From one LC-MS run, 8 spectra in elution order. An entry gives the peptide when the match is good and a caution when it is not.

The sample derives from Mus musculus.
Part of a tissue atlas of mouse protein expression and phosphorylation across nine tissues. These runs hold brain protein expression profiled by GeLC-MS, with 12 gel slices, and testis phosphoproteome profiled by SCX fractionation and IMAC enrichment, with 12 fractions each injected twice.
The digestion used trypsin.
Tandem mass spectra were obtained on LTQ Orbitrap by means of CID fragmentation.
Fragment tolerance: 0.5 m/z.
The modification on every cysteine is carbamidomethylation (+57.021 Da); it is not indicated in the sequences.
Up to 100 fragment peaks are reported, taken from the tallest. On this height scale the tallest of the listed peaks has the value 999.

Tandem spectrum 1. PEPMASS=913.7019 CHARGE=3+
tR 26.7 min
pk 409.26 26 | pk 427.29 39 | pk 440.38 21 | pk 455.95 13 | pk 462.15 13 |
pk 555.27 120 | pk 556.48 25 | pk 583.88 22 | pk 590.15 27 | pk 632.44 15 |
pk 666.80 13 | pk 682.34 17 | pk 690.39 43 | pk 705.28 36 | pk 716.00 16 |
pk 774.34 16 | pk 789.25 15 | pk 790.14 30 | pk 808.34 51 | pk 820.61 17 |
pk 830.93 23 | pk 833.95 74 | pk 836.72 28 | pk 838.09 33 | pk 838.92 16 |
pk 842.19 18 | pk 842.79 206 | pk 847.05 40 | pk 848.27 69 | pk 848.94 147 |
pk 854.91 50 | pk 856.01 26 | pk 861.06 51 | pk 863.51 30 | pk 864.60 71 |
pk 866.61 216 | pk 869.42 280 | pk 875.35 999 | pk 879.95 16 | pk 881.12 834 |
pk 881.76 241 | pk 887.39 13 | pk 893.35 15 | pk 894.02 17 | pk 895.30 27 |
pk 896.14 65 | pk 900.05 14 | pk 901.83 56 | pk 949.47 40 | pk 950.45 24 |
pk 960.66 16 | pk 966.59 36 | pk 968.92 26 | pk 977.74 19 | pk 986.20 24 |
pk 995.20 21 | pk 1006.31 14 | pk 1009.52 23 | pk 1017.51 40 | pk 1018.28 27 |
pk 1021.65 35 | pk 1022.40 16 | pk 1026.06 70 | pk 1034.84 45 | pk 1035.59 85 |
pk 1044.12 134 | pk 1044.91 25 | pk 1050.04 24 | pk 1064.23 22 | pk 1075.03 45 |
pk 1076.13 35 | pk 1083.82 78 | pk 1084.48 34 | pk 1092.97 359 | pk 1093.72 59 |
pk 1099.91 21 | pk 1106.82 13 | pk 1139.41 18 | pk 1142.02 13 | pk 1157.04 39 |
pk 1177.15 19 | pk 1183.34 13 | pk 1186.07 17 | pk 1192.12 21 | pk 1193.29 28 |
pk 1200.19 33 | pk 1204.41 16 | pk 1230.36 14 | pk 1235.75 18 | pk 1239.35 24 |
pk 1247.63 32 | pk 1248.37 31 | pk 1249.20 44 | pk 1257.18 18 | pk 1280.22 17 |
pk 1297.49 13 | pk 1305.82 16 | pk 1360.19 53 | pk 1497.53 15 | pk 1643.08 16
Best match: KNLAKPGVTS[+79.9663]TSDS[+79.9663]EDEDDQEGEK
How sure: less likely
Alternative assignments: KNLAKPGVTSTS[+79.9663]DS[+79.9663]EDEDDQEGEK, less likely; KNLAKPGVTST[+79.9663]SDS[+79.9663]EDEDDQEGEK, less likely; KNLAKPGVT[+79.9663]STSDS[+79.9663]EDEDDQEGEK, less likely
Too few site-determining ions to place the modification firmly.
Taxon: Mus musculus
What each peak is under the best match: y(5) at 590.15; y(6) +D at 705.28; y(9) +DED at 1064.23; y(10) +E at 1193.29; y(11) +S[+79.9663] at 1360.19; y(19)^2 at 1092.97; y(20)^2 +K at 1157.04; b(4) at 427.29; b(5) +K at 555.27; b(8) +PGV at 808.34; b(13)^2 at 690.39; y(15)-H3PO4^2 at 866.61; y(18)-H3PO4^2 at 995.20; b(12)-H3PO4^2 at 583.88; b(16)-H3PO4^2 at 847.05; b(18)-H3PO4^2 at 968.92; y(18)-H2O^2 or y(18)-NH3^2 at 1035.59; y(18)^2 or y(19)-H3PO4^2 at 1044.12; parent-H3PO4^3 at 881.12

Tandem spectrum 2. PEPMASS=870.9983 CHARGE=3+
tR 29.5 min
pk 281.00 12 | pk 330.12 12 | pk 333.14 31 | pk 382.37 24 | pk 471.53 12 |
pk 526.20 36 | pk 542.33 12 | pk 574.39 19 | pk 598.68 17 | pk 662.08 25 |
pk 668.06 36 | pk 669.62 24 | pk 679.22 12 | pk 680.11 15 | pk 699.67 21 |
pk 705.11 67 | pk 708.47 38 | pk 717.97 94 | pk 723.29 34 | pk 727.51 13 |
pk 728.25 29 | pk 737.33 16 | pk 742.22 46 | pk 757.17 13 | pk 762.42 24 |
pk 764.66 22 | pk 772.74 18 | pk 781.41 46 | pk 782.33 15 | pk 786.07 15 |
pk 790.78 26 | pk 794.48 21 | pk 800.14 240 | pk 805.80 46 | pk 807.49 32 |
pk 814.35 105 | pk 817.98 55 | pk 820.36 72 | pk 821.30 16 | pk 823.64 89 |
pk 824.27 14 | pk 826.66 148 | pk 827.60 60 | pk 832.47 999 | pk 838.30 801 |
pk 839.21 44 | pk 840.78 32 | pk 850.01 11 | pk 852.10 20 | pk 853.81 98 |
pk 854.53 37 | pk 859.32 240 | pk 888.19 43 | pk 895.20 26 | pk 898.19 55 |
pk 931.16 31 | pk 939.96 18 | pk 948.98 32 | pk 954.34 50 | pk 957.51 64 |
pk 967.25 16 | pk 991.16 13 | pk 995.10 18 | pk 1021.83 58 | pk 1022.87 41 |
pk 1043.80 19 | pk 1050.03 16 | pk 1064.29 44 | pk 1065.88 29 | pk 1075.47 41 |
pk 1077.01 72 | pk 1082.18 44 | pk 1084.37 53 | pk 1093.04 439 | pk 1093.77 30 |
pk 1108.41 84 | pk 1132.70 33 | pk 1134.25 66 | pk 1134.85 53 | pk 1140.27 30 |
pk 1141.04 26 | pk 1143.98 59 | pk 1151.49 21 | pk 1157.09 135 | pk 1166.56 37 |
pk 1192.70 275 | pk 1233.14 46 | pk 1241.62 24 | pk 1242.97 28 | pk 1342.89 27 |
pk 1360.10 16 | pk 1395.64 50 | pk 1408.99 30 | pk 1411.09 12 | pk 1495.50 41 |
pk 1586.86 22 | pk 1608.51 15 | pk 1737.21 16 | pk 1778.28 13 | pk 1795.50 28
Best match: NLAKPGVTSTS[+79.9663]DS[+79.9663]EDEDDQEGEK
How sure: about even
Alternative assignments: NLAKPGVTS[+79.9663]TS[+79.9663]DSEDEDDQEGEK, less likely; NLAKPGVTS[+79.9663]TSDS[+79.9663]EDEDDQEGEK, less likely; NLAKPGVTS[+79.9663]T[+79.9663]SDSEDEDDQEGEK, less likely
Too few site-determining ions to place the modification firmly.
What each peak is under the best match: y(3) +GEK at 333.14; y(7) at 820.36; y(9) +DE at 1064.29; y(19)^2 at 1093.04; y(20)^2 +K at 1157.09; y(21)^2 +A at 1192.70; b(8) at 781.41; b(19)^2 at 1075.47; b(22)^2 +EGE at 1233.14; y(14)-H3PO4^2 or b(15)-NH3^2 at 823.64; y(20)-H3PO4^2 or a(11) at 1108.41; parent-H3PO4^3 at 838.30; b(8) M+1 at 782.33; y(7) M+1 at 821.30

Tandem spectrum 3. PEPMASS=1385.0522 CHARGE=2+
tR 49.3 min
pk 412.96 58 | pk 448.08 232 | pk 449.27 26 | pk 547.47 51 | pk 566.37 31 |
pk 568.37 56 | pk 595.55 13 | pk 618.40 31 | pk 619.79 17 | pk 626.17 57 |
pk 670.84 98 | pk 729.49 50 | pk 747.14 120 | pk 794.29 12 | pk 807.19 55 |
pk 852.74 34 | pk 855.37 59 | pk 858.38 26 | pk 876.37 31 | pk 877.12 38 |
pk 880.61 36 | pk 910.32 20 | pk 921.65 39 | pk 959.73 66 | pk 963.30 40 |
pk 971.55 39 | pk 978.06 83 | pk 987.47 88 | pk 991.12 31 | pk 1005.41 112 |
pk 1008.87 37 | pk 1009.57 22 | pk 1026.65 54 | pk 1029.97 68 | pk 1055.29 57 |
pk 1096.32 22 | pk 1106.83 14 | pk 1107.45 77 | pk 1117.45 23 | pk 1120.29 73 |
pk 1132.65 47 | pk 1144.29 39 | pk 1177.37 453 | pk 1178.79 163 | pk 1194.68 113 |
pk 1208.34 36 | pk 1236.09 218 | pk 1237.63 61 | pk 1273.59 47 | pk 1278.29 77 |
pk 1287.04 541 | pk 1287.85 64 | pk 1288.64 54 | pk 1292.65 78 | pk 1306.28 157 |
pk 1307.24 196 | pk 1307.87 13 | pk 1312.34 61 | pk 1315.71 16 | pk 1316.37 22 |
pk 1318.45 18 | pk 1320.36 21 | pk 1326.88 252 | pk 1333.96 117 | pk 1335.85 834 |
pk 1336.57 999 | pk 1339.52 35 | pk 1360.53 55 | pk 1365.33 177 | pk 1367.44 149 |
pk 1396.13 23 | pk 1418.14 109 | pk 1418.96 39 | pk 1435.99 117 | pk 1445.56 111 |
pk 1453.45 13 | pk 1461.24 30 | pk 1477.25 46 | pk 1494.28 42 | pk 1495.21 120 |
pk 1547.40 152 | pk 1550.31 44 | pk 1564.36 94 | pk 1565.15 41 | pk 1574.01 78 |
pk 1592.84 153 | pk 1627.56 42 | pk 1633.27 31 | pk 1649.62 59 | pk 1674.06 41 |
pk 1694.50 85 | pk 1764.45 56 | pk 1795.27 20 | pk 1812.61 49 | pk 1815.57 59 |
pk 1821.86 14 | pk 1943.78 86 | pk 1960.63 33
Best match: ALDISLS[+79.9663]S[+79.9663]EEEEEGDEEEAVAETK
How sure: about even
Alternative assignments: ALDIS[+79.9663]LSS[+79.9663]EEEEEGDEEEAVAETK, less likely; ALDIS[+79.9663]LS[+79.9663]SEEEEEGDEEEAVAETK, less likely
Too few site-determining ions to place the modification firmly.
Taxon: Mus musculus
What each peak is under the best match: y(4) at 448.08; y(6) +AV at 618.40; y(7) +E at 747.14; y(8) +E at 876.37; y(9) +E at 1005.41; y(10) +D at 1120.29; y(11) +G at 1177.37; y(20)^2 at 1178.79; b(4) at 412.96; b(14) at 1649.62; b(15) +D at 1764.45; y(8)-H2O at 858.38; y(9)-H2O at 987.47; y(14)-NH3 at 1547.40; b(9)-H3PO4 at 978.06; b(10)-H3PO4 at 1107.45; b(11)-H2O at 1316.37; b(12)-H3PO4 at 1365.33; b(12)-H2O at 1445.56; b(13)-H3PO4 at 1494.28; y(12) or a(11) at 1306.28; y(14) or a(13) at 1564.36; parent-H3PO4^2 at 1335.85; y(4) M+1 at 449.27

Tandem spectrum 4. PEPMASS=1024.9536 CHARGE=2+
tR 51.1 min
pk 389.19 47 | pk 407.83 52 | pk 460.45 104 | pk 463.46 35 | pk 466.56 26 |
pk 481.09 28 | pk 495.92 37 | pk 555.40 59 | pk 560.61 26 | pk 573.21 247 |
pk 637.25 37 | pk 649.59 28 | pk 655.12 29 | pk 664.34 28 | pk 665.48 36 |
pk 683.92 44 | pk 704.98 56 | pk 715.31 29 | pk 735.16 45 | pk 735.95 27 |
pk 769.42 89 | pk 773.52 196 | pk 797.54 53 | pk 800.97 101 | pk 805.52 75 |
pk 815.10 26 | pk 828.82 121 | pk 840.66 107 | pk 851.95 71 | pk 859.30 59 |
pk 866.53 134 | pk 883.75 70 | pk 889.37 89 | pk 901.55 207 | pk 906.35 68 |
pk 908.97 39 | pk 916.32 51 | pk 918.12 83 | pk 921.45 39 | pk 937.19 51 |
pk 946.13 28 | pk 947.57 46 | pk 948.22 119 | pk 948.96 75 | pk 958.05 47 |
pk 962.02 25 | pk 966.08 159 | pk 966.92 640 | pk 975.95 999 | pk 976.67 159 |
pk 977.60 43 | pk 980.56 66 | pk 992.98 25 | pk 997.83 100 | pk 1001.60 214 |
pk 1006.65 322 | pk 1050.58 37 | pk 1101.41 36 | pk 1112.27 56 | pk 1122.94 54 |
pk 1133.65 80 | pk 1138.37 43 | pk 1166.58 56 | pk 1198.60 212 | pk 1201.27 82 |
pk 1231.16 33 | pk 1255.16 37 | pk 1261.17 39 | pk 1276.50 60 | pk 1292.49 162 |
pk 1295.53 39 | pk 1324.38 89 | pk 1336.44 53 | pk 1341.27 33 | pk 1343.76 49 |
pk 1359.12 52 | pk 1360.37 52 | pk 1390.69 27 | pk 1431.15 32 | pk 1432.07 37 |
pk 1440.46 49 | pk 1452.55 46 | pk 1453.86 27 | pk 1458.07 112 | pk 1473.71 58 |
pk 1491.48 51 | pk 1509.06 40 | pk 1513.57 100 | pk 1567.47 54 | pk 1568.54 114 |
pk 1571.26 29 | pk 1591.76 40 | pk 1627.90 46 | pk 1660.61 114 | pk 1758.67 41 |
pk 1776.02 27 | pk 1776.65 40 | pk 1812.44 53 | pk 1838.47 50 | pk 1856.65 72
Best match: AS[+79.9663]VGSDSS[+79.9663]PAEQTVLATLR
How sure: about even
Alternative assignments: ASVGS[+79.9663]DSS[+79.9663]PAEQTVLATLR, less likely; AS[+79.9663]VGSDS[+79.9663]SPAEQTVLATLR, less likely; ASVGSDS[+79.9663]S[+79.9663]PAEQTVLATLR, less likely
Too few site-determining ions to place the modification firmly.
Taxon: Mus musculus
What each peak is under the best match: y(3) +TLR at 389.19; y(5) +LA at 573.21; y(7) +TV at 773.52; y(8) +Q at 901.55; y(11) +PAE at 1198.60; b(9) at 948.22; b(12) +AEQ at 1276.50; b(16) at 1660.61; y(5)-H2O at 555.40; b(13)-NH3 at 1360.37; b(15)-H3PO4 at 1491.48; b(18)-H3PO4 at 1776.65; b(18)-H2O at 1856.65; parent-H3PO4^2 at 975.95

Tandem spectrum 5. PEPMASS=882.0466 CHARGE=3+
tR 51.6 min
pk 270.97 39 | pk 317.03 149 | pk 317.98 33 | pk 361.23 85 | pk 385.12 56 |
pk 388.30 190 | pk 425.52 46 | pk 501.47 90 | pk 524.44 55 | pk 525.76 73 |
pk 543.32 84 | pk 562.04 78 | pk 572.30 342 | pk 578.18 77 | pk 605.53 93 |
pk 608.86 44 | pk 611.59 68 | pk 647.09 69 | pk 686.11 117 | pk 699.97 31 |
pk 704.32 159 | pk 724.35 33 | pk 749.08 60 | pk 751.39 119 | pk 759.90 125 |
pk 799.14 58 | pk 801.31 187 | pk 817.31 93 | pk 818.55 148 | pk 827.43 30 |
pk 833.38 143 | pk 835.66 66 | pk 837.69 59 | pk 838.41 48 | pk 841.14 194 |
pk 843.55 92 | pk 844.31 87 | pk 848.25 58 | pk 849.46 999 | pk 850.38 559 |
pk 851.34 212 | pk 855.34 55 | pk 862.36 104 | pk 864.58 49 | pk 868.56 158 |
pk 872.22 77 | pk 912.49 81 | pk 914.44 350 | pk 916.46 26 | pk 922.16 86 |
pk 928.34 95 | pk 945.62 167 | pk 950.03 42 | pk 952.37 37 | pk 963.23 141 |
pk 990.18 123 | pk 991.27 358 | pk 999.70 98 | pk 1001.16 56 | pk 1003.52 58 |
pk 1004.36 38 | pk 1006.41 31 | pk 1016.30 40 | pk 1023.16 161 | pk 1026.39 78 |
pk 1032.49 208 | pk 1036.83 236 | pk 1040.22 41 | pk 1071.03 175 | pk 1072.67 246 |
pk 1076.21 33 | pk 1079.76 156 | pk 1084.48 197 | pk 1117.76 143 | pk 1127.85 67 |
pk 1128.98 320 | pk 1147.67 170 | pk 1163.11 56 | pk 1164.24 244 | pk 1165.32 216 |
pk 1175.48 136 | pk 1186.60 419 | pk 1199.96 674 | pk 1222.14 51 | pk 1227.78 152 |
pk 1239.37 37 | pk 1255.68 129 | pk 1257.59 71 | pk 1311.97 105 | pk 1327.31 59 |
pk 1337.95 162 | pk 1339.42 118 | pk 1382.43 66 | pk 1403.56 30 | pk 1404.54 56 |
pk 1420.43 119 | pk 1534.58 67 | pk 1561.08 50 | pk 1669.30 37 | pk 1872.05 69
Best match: LSAITM[+15.9949]ALQYGS[+79.9663]ES[+79.9663]EEDAALAAAR
How sure: highly likely
Alternative assignments: LSAITM[+15.9949]ALQY[+79.9663]GSES[+79.9663]EEDAALAAAR, less likely
Too few site-determining ions to place the modification firmly.
Molecular formula: C104H172N28O46P2S
Cleavages seen: 11 of 23
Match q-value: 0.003
Taxon: Mus musculus
What each peak is under the best match: y(3) +AAR at 317.03; y(4) +A at 388.30; y(5) +L at 501.47; y(6) +A at 572.30; y(10) at 1016.30; y(16)^2 at 914.44; y(18)^2 +AL at 1006.41; b(4) at 385.12; b(7) +TM[+15.9949]A at 704.32; b(8) +L at 817.31; b(9) +Q at 945.62; b(18)^2 at 1036.83; b(19)^2 +A at 1072.67; b(20)^2 +L at 1128.98; b(21)^2 +A at 1164.24; b(22)^2 +A at 1199.96; y(11)-H3PO4^2 at 543.32; y(14)-H2O^2 at 759.90; y(15)-H3PO4^2 at 801.31; y(17)-H3PO4^2 at 922.16; y(19)-H2O^2 at 1071.03; b(9)-NH3 at 928.34; b(11)-H2O at 1147.67; b(17)-H3PO4^2 at 952.37; b(23)-H3PO4^2 at 1186.60; y(19)^2 or b(20)-H3PO4^2 at 1079.76; parent-H3PO4^3 at 849.46

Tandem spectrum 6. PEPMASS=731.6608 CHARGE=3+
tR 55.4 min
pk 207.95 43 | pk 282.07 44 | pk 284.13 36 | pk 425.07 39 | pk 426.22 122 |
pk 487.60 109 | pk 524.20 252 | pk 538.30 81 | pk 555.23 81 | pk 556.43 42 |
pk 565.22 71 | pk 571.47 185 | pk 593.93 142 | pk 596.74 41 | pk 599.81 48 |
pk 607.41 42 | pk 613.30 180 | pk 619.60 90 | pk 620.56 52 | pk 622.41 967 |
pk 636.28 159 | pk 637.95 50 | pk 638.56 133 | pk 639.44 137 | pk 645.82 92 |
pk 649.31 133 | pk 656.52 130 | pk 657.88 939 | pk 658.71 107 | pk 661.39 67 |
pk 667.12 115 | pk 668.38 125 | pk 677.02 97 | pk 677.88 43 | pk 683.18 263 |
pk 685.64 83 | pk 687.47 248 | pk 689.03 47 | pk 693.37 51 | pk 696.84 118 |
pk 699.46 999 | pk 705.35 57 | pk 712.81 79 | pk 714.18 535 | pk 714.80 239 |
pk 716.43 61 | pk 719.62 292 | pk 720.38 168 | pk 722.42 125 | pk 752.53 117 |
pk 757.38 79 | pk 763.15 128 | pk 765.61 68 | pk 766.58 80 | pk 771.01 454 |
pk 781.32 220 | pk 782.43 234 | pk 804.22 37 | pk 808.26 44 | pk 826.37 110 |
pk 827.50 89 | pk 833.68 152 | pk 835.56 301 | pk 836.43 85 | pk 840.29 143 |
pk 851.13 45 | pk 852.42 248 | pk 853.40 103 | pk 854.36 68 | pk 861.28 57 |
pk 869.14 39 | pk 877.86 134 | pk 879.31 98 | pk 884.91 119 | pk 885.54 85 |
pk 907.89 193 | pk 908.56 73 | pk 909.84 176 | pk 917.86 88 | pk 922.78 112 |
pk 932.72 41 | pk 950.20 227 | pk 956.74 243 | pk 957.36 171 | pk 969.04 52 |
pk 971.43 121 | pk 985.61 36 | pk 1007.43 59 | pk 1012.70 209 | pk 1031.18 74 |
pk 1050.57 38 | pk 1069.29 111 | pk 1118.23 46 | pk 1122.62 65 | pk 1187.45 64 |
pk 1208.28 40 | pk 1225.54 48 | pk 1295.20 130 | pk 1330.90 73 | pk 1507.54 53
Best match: SGS[+79.9663]IVELLAGGGSSCS[+79.9663]PVLSR
How sure: about even
Alternative assignments: S[+79.9663]GSIVELLAGGGSSCS[+79.9663]PVLSR, less likely; SGS[+79.9663]IVELLAGGGSS[+79.9663]CSPVLSR, less likely; S[+79.9663]GSIVELLAGGGSS[+79.9663]CSPVLSR, less likely
Too few site-determining ions to place the modification firmly.
Taxon: Mus musculus
What each peak is under the best match: y(5) at 571.47; y(10)^2 at 565.22; y(11)^2 +G at 593.93; y(12)^2 +G at 622.41; y(13)^2 +A at 657.88; y(14)^2 +L at 714.18; y(15)^2 +L at 771.01; y(16)^2 +E at 835.56; y(17)^2 +V at 884.91; b(4) at 425.07; b(5) +V at 524.20; b(8) +ELL at 879.31; b(10) +AG at 1007.43; b(18)^2 at 909.84; y(12)-H2O at 1225.54; y(14)-H2O^2 at 705.35; b(5)-H3PO4 at 426.22; b(6)-H3PO4 at 555.23; b(7)-H3PO4 at 668.38; b(8)-H3PO4 at 781.32; b(9)-H3PO4 at 852.42; b(14)-H2O^2 at 639.44; b(16)-H3PO4^2 at 763.15; b(19)-H2O^2 at 957.36; a(3) at 284.13; parent-H3PO4^3 at 699.46; b(9)-H3PO4 M+1 at 853.40

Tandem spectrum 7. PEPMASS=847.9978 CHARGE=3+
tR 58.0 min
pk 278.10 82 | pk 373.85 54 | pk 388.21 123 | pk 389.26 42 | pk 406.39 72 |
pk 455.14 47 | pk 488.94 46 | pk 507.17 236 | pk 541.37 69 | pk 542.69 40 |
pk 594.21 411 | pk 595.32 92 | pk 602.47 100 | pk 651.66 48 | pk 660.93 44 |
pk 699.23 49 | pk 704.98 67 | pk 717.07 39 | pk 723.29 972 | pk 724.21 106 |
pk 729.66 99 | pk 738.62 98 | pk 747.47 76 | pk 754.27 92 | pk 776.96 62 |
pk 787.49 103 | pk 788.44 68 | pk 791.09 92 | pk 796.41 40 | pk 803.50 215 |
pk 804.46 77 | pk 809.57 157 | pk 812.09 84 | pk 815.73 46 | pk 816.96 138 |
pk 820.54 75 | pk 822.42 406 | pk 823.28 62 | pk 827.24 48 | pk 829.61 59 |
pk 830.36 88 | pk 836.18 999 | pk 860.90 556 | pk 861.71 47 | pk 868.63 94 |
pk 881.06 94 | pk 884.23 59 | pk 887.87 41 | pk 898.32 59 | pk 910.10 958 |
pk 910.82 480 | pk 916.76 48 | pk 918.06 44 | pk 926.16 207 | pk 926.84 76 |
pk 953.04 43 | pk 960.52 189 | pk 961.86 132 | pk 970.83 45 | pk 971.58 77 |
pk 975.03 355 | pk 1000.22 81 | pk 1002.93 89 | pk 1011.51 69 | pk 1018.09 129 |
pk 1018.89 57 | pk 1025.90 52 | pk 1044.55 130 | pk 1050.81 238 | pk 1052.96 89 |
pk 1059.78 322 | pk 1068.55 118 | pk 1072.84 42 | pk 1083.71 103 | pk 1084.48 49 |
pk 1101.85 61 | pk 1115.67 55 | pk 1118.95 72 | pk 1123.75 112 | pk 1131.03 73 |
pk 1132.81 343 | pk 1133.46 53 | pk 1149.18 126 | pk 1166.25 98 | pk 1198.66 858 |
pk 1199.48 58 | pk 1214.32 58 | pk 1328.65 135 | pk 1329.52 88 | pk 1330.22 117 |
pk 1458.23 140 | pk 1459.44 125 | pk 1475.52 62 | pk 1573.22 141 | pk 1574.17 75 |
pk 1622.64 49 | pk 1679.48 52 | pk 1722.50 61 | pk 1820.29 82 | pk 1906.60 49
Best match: VQLNFS[+79.9663]DS[+79.9663]DYEDFVESTQMK
How sure: more likely than not
Alternative assignments: VQLNFS[+79.9663]DSDY[+79.9663]EDFVESTQMK, less likely
Too few site-determining ions to place the modification firmly.
Taxon: Mus musculus
What each peak is under the best match: y(2) +MK at 278.10; y(4) +TQ at 507.17; y(5) +S at 594.21; y(6) +E at 723.29; y(7) +V at 822.42; y(9)^2 +DF at 542.69; y(13)^2 at 829.61; y(15)^2 +S[+79.9663]D at 970.83; y(16)^2 +F at 1044.55; b(4) at 455.14; b(5) +F at 602.47; b(7) +S[+79.9663]D at 884.23; b(9) +S[+79.9663]D at 1166.25; b(11) +YE at 1458.23; b(11)^2 at 729.66; b(12) +D at 1573.22; b(12)^2 at 787.49; b(13)^2 +F at 860.90; b(14)^2 +V at 910.10; b(15)^2 +E at 975.03; b(18)^2 +STQ at 1132.81; b(19)^2 +M at 1198.66; y(3)-H2O at 388.21; y(15)-H2O^2 at 961.86; b(12)-H3PO4 at 1475.52; b(12)-H3PO4^2 at 738.62; b(13)-H3PO4 at 1622.64; b(13)-H3PO4^2 at 812.09; b(15)-H3PO4^2 at 926.16; b(17)-H2O^2 at 1059.78; b(18)-H3PO4^2 at 1083.71; b(18)-H2O^2 at 1123.75; y(3)-H2O M+1 at 389.26; y(5) M+1 at 595.32; y(6) M+1 at 724.21; y(7) M+1 at 823.28; b(12) M+1 at 1574.17

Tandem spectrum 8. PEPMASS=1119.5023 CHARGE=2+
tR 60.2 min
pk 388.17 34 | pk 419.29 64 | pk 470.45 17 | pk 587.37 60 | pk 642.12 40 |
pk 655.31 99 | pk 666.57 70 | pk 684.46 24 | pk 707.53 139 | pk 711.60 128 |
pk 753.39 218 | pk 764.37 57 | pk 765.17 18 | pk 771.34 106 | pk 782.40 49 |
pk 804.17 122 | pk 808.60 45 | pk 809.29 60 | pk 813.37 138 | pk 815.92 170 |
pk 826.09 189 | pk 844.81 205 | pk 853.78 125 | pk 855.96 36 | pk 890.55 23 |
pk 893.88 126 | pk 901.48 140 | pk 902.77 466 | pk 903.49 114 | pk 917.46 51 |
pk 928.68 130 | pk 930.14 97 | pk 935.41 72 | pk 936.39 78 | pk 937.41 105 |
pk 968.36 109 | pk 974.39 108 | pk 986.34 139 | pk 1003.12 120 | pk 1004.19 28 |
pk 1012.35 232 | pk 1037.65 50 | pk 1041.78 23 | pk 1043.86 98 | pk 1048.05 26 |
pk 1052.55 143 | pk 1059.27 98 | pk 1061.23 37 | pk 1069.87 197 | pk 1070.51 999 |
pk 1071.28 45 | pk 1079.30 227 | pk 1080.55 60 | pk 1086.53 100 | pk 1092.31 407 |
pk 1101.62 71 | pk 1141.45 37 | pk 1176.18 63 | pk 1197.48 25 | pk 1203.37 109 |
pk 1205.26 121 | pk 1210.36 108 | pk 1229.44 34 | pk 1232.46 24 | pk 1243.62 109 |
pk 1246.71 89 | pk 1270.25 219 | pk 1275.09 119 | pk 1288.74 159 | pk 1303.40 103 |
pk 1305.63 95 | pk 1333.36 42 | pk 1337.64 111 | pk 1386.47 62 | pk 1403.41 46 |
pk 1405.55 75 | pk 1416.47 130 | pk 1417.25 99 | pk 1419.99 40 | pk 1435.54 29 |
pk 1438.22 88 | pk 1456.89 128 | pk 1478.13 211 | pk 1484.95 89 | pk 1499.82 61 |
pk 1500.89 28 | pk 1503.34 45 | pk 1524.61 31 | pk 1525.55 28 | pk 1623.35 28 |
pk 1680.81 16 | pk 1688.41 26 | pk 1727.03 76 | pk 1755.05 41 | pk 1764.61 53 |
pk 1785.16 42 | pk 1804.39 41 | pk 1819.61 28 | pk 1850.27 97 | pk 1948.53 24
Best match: TFGGAPGFSLGS[+79.9663]PLSS[+79.9663]PVFPR
How sure: almost certain
Alternative assignments: none in contention
Molecular formula: C97H146N24O33P2
Cleavages seen: 8 of 20
Taxon: Mus musculus
What each peak is: y(3) +FPR at 419.29; y(6) +S[+79.9663]PV at 782.40; y(9) +PLS at 1079.30; y(11) +GS[+79.9663] at 1303.40; y(12) +L at 1416.47; y(14)^2 +FS at 826.09; y(16)^2 +PG at 902.77; b(10) at 935.41; b(16) at 1623.35; b(18) +PV at 1819.61; y(6)-H3PO4 at 684.46; y(6)-H2O at 764.37; y(7)-H3PO4 at 771.34; y(10)-NH3 at 1229.44; y(11)-H3PO4 at 1205.26; y(13)-H3PO4 at 1405.55; b(9)-H2O at 804.17; b(10)-H2O at 917.46; b(11)-H2O at 974.39; b(12)-H2O at 1141.45; parent-H3PO4^2 at 1070.51